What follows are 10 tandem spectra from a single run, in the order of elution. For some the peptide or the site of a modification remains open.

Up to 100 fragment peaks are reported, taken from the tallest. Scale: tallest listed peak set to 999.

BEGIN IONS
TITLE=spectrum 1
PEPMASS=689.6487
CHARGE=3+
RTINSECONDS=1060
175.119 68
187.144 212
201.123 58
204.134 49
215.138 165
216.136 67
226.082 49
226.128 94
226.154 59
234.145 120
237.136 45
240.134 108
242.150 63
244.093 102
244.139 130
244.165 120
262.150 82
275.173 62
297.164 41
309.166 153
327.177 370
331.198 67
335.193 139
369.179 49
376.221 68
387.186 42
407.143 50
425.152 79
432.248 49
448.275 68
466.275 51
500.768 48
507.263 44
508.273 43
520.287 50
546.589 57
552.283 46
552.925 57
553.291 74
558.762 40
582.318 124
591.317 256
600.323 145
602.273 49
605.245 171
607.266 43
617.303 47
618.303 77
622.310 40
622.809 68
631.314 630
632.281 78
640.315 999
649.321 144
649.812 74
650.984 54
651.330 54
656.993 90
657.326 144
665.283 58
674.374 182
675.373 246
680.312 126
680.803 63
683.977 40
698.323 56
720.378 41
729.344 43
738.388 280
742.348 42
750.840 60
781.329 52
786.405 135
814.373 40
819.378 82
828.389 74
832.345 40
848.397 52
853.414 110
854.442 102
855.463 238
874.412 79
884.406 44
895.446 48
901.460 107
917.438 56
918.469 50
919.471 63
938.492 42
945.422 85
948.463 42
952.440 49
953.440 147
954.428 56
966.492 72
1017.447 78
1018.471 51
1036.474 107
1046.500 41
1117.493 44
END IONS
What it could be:
#1 TLVHS[+79.9663]SSDGHIDPQHTAGK (uncertain)
#2 TLVHSSS[+79.9663]DGHIDPQHTAGK (outside chance)
#3 TLVHSS[+79.9663]SDGHIDPQHTAGK (outside chance)
The fragments leave the site open.
Protein: TGF-beta-activated kinase 1 and MAP3K7-binding protein 3 (Tab3, Q571K4)
Ion assignments for the leading candidate: 187.144 a2+; 204.134 y2+; 215.138 b2+; 275.173 y3+; 376.221 y4+; 520.287 b5-H3PO4+; 552.283 y10++; 656.993 precursor-H3PO4+++; 657.326 precursor-H3PO4+++ M+1; 665.283 b12++; 683.977 precursor-NH3+++; 720.378 y7-H2O+; 738.388 y7+; 828.389 y16-H3PO4++; 853.414 y8+; 966.492 y9+

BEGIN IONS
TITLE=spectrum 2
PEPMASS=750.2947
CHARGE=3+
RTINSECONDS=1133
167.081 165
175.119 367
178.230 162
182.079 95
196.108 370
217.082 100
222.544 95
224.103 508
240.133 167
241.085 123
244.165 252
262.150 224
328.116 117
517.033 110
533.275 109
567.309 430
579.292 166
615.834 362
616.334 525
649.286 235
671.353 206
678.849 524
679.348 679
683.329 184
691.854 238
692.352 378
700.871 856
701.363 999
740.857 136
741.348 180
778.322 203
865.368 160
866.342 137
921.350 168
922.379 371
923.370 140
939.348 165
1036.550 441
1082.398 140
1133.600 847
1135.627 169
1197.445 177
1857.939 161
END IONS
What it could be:
#1 SATRS[+79.9663]PDSGLDC[+57.0215]GSEEEESR (favoured)
#2 S[+79.9663]ATRSPDSGLDC[+57.0215]GSEEEESR (outside chance)
#3 SAT[+79.9663]RSPDSGLDC[+57.0215]GSEEEESR (outside chance)
The fragments leave the site open.
Protein: RIMS-binding protein 2 (Rimbp2, A0A571BDA2)
Ion assignments for the leading candidate: 175.119 y1+; 262.150 y2+; 649.286 y5+; 778.322 y6+; 865.368 y7+; 921.350 b9-H2O+; 922.379 y8+; 939.348 b9+; 1082.398 y9+; 1197.445 y10+

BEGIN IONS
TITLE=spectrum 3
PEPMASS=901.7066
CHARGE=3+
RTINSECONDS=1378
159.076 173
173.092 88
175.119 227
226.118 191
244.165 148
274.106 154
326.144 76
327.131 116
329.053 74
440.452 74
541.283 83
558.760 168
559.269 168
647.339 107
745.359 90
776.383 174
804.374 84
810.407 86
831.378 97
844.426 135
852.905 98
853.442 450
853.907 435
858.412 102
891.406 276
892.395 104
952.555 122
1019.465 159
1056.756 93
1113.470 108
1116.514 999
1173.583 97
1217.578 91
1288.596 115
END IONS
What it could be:
#1 SADAGSQKDS[+79.9663]DDSAATPQDETIEER (outside chance)
#2 SADAGSQKDSDDS[+79.9663]AATPQDETIEER (outside chance)
#3 SADAGS[+79.9663]QKDSDDSAATPQDETIEER (outside chance)
The fragments leave the site open.
Protein: Triple functional domain protein (Trio, Q0KL02)
Ion assignments for the leading candidate: 159.076 b2+; 173.092 internal AT; 175.119 y1+; 226.118 internal PQ; 274.106 b3+; 327.131 b4-H2O+; 558.760 y9++; 647.339 y5+; 745.359 b8+; 776.383 y6+; 891.406 y7+; 1019.465 y8+; 1116.514 y9+; 1217.578 y10+; 1288.596 y11+

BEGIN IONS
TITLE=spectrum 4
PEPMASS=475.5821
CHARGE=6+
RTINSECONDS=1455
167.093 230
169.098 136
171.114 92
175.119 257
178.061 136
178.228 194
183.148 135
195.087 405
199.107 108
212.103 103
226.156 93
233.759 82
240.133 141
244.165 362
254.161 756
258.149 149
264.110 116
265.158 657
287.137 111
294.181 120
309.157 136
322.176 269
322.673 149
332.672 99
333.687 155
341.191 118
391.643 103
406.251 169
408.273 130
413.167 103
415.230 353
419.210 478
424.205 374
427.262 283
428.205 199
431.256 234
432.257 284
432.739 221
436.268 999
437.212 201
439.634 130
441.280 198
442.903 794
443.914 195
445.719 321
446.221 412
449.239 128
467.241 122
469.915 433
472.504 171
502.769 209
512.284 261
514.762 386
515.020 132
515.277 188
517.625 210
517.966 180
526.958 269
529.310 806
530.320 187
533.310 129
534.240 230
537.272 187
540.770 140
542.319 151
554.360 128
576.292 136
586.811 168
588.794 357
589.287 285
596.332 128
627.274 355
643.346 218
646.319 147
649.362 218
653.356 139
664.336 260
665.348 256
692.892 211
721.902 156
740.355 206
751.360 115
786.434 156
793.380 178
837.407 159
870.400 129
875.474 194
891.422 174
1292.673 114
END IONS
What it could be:
#1 GHSAQIAKPIRPGQHPAAS[+79.9663]PTHPGTVR (probable)
Modifications: phosphorylation on S19 | Chemical formula: C120H195N42O37P | Calculated monoisotopic mass: 2847.4406 Da | Precursor mass error: +2.9 ppm | Bond coverage: 7 of 26 | Protein: Kinesin-1 heavy chain (Kif5b, Q61768)
Ion assignments: 167.093 a2+; 175.119 y1+; 195.087 b2+; 240.133 internal PAA; 264.110 b3-H2O+; 265.158 y5++; 287.137 internal SAQ; 333.687 y6++; 415.230 y4-NH3+; 424.205 y12+++; 432.257 y4+; 432.739 y8++; 441.280 internal QIAK; 502.769 y10-H3PO4++; 512.284 y5-NH3+; 526.958 b15+++; 529.310 y5+; 576.292 b6-H2O+; 586.811 y12-H3PO4++

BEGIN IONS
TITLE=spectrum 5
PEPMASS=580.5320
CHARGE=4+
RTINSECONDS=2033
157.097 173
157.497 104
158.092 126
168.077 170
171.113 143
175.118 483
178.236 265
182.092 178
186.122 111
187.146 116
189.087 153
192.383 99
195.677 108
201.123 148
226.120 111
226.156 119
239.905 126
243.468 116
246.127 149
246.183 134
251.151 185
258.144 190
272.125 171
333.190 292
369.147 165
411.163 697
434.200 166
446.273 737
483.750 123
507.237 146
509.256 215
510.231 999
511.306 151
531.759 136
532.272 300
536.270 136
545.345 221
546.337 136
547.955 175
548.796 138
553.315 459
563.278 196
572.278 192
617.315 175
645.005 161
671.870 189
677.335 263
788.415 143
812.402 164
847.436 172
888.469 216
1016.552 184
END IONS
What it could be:
#1 TST[+79.9663]PTGHGASPTKQDDLVISAR (uncertain)
#2 TSTPTGHGAS[+79.9663]PTKQDDLVISAR (uncertain)
The fragments leave the site open.
Protein: Diacylglycerol lipase-alpha (Dagla, Q6WQJ1)
Ion assignments for the leading candidate: 158.092 y1-NH3+; 175.118 y1+; 189.087 b2+; 272.125 b3-H3PO4+; 333.190 y3+; 446.273 y4+; 545.345 y5+; 671.870 y12++; 888.469 y8+; 1016.552 y9+

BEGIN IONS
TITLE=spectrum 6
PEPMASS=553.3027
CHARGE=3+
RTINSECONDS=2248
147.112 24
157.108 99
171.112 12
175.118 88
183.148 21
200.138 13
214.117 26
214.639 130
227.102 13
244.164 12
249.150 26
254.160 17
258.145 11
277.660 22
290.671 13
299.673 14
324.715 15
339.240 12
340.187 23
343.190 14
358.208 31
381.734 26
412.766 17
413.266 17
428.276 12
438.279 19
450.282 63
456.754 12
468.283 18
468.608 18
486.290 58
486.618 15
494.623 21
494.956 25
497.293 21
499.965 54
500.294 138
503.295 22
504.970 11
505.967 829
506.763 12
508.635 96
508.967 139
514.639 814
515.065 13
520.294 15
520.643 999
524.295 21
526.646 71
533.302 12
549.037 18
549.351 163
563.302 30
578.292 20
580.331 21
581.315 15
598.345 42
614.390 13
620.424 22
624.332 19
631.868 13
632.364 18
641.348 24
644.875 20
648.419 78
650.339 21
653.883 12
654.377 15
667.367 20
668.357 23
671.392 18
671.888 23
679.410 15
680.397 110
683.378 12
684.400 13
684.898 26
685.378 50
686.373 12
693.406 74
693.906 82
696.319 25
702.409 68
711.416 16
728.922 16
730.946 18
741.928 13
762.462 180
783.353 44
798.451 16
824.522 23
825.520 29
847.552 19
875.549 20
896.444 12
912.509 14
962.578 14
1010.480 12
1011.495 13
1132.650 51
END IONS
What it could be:
#1 RPPVVVNLSTS[+79.9663]PRR (secure)
Modifications: phosphorylation on S11 | Chemical formula: C68H121N24O22P | Calculated monoisotopic mass: 1656.8825 Da | Precursor mass error: +2.3 ppm | Bond coverage: 9 of 13 | Protein: Apical junction component 1 homolog (Ajm1, A2AJA9)
Ion assignments: 157.108 y1-H2O+; 175.118 y1+; 214.639 y3++; 249.150 y4-H3PO4++; 254.160 b2+; 299.673 y5-H3PO4++; 324.715 b6++; 343.190 y6-H3PO4++; 381.734 b7++; 428.276 y3+; 438.279 b8++; 450.282 b4+; 456.754 y8-H3PO4++; 497.293 y4-H3PO4+; 520.643 precursor-H3PO4+++; 549.351 b5+; 598.345 y5-H3PO4+; 620.424 a6+; 648.419 b6+; 653.883 y12-H3PO4++; 685.378 y6-H3PO4+; 693.406 b13-H3PO4++; 693.906 b13-H3PO4++ M+1; 696.319 y5+; 702.409 y13-H3PO4++; 762.462 b7+; 783.353 y6+; 798.451 y7-H3PO4+; 847.552 a8+; 875.549 b8+; 896.444 y7+; 912.509 y8-H3PO4+; 962.578 b9+; 1010.480 y8+; 1132.650 b11-H3PO4+

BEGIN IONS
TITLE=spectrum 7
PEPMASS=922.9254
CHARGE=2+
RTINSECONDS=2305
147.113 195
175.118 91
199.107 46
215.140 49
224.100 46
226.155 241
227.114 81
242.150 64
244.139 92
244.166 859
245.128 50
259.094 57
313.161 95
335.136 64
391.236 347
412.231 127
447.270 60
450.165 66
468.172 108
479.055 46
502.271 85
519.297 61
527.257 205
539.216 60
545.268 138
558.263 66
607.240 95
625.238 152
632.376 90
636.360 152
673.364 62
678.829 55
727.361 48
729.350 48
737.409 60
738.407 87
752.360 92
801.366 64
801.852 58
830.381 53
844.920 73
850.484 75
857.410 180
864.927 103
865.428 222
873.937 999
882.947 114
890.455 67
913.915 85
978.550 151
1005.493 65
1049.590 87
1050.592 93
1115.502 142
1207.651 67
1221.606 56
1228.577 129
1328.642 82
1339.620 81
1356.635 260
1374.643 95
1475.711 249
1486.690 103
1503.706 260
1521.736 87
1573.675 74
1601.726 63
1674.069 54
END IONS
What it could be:
#1 SRS[+79.9663]VDKSDEELQFPK (uncertain)
#2 SRSVDKS[+79.9663]DEELQFPK (outside chance)
#3 S[+79.9663]RSVDKSDEELQFPK (outside chance)
The fragments leave the site open.
Protein: Protein spire homolog 1 (Spire1, Q52KF3)
Ion assignments for the leading candidate: 147.113 y1+; 226.155 y2-H2O+; 227.114 b2-NH3+; 242.150 internal LQ; 244.139 b2+; 244.166 y2+; 245.128 internal FP; 259.094 internal EE; 313.161 b3-H3PO4+; 391.236 y3+; 412.231 b4-H3PO4+; 502.271 y4-NH3+; 519.297 y4+; 527.257 b5-H3PO4+; 558.263 b10-H3PO4++; 607.240 b10++; 625.238 b5+; 632.376 y5+; 678.829 b12-H3PO4++; 752.360 b13-H3PO4++; 801.366 y13++; 857.410 b8-H3PO4+; 873.937 precursor-H3PO4++; 890.455 y7+; 913.915 precursor-H2O++; 1005.493 y8+; 1115.502 b10-H3PO4+; 1228.577 b11-H3PO4+; 1356.635 b12-H3PO4+; 1503.706 b13-H3PO4+; 1601.726 y13+

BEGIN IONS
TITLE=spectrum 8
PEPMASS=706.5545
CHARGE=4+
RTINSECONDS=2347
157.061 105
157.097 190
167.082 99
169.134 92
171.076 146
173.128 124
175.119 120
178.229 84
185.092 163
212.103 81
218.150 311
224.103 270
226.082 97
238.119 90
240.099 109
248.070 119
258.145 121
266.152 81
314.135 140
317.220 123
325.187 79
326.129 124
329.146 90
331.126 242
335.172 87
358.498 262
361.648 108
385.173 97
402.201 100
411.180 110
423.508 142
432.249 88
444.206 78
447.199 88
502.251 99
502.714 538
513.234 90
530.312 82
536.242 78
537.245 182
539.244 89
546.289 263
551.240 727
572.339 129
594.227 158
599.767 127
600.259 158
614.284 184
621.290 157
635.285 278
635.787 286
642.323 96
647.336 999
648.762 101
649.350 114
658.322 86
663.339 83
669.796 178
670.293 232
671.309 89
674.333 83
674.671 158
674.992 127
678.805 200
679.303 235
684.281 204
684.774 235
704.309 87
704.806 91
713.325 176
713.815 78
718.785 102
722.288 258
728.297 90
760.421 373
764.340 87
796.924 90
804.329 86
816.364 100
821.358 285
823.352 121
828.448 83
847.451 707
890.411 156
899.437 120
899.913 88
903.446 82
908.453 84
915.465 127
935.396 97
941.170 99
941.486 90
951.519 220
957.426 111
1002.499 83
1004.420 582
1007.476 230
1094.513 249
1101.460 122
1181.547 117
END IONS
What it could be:
#1 GMHMHQVGGS[+79.9663]PPASSTSSC[+57.0215]SLTNDVAK (secure)
Modifications: phosphorylation on S10 and carbamidomethylation on C19 | Chemical formula: C110H180N35O44PS3 | Calculated monoisotopic mass: 2822.1823 Da | Precursor mass error: +2.3 ppm | Bond coverage: 17 of 26 | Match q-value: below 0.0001 | Protein: Regulatory-associated protein of mTOR (Rptor, Q8K4Q0)
Ion assignments: 157.097 internal VG; 218.150 y2+; 248.070 internal SC[+57.0215]; 266.152 internal PPA; 317.220 y3+; 326.129 b3+; 329.146 internal NDV; 331.126 internal TND; 361.648 b6++; 411.180 b7++; 432.249 y4+; 444.206 internal LTND; 502.714 b10-H3PO4++; 539.244 y10-NH3++; 546.289 y5+; 551.240 b11-H3PO4++; 594.227 b5+; 599.767 b12-H3PO4++; 635.285 b13-H3PO4++; 635.787 b13-H3PO4++ M+1; 647.336 y6+; 648.762 b12++; 678.805 b14-H3PO4++; 679.303 b14-H3PO4++ M+1; 684.281 b13++; 718.785 b14-H2O++; 722.288 b6+; 760.421 y7+; 764.340 y15++; 804.329 b7-NH3+; 816.364 b17-H3PO4++; 821.358 b7+; 847.451 y8+; 935.396 b9+; 1004.420 b10-H3PO4+; 1007.476 y9+; 1094.513 y10+; 1101.460 b11-H3PO4+; 1181.547 y11+

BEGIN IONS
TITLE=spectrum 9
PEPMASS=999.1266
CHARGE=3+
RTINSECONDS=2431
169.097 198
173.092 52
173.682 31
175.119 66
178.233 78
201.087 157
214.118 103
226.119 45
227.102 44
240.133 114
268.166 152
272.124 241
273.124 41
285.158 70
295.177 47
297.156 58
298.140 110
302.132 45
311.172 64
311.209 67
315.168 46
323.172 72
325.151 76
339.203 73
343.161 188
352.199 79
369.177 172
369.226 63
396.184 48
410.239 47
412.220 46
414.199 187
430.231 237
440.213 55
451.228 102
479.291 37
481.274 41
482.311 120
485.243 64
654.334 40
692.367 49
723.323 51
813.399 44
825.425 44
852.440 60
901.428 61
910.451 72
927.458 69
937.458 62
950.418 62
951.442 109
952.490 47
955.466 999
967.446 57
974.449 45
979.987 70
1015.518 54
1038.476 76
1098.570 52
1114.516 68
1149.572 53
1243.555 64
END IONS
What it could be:
#1 AEAAAAPAVAPGPAQPGHVSPT[+79.9663]PATTS[+79.9663]PGEK (outside chance)
#2 AEAAAAPAVAPGPAQPGHVS[+79.9663]PTPATTS[+79.9663]PGEK (outside chance)
#3 AEAAAAPAVAPGPAQPGHVS[+79.9663]PT[+79.9663]PATTSPGEK (outside chance)
The fragments leave the site open.
Ion assignments for the leading candidate: 173.092 a2+; 201.087 b2+; 214.118 internal AAA; 226.119 internal APG; 240.133 internal AAP; 268.166 internal PAV; 272.124 b3+; 285.158 internal AAAA; 297.156 internal PAQ; 311.172 internal AAAP; 315.168 y3-H2O+; 323.172 internal APGP; 325.151 b4-H2O+; 339.203 internal APAV; 343.161 b4+; 396.184 b5-H2O+; 412.220 y4-H2O+; 414.199 b5+; 430.231 y4+; 451.228 internal PGPAQ

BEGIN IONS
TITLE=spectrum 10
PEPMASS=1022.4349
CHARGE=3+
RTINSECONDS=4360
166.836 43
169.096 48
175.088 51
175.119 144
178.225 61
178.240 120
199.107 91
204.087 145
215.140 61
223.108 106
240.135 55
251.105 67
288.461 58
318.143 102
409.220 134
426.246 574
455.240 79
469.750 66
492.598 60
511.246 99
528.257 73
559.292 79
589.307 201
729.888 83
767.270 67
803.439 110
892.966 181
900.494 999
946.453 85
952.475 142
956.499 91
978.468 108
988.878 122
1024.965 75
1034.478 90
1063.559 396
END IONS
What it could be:
#1 YSPGYC[+57.0215]SSDS[+79.9663]PLDS[+79.9663]PTKYPTLYPPGR (favoured)
#2 YSPGYC[+57.0215]SSDS[+79.9663]PLDSPT[+79.9663]KYPTLYPPGR (outside chance)
The fragments leave the site open.
Ion assignments for the leading candidate: 175.119 y1+; 199.107 internal PT; 215.140 internal TL; 223.108 a2+; 251.105 b2+; 318.143 internal PGY; 409.220 y4-NH3+; 426.246 y4+; 589.307 y5+; 729.888 y13-H3PO4++; 803.439 y7+; 900.494 y8+; 1024.965 y17++; 1063.559 y9+

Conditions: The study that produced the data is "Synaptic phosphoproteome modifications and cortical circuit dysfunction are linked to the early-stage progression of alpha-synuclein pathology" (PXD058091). This one is from Mus musculus. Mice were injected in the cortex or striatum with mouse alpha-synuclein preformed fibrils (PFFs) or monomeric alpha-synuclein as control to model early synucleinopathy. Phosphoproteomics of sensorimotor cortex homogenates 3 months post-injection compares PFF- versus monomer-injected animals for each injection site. The digest was prepared with trypsin. These are HCD spectra acquired on Orbitrap Fusion Lumos.